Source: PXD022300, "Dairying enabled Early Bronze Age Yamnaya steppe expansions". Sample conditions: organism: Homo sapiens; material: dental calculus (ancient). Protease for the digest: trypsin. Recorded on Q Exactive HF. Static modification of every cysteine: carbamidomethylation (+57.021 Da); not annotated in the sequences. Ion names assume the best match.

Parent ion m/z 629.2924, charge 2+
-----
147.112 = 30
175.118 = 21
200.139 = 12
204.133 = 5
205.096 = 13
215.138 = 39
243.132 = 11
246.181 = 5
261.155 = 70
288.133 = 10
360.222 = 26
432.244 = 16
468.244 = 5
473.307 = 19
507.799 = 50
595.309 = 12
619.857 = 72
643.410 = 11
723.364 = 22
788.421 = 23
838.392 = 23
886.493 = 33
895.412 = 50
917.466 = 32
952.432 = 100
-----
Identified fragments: 147.112 (y1) | 246.181 (y2) | 432.244 (y4) | 595.309 (y5) | 723.364 (y7) | 838.392 (y8) | 895.412 (y9) | 952.432 (y10) | 288.133 (b3-H2O)
What it could be: {"GTFGGDGAYGEVK": 0.99}
Modifications: none
Error: +2.3 ppm
Share of listed intensity explained: 38%
Bond coverage: 8 of 12
Measured neutral mass: 1256.570 Da